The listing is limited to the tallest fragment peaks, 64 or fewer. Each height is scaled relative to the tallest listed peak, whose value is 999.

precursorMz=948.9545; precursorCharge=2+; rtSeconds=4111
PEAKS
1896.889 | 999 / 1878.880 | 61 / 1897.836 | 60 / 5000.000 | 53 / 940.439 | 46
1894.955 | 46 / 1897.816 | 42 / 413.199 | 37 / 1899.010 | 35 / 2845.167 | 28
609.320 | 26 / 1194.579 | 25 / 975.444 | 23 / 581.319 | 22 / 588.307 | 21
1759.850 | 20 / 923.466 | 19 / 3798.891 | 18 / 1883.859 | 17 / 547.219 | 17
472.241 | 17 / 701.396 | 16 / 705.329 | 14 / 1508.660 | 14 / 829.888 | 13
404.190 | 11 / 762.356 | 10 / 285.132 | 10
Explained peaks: 923.466 = y7, 1759.850 = y15, 285.132 = b2, 413.199 = b4, 609.320 = b6, 1508.660 = b13, 762.356 = y13-H2O^2, 581.319 = a6, 940.439 = parent-NH3^2
Match: HFAGPVSYDC[+57.0215]LNFLEK
ID confidence: 90%
Modified residues: carbamidomethylation on C10
Monoisotopic mass: 1895.8876 Da
Precursor error: +3.6 ppm
Explained intensity: 12%
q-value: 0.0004
Order not fixed by the main ion series: A3-G4, P5-V6, S7-D9, C10-F13, L14-K16

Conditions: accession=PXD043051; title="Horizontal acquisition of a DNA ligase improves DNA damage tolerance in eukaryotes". organism=Adineta vaga. The sample: material: whole animal soluble protein extract. Protein cleavage by trypsin. The instrument was timsTOF Pro.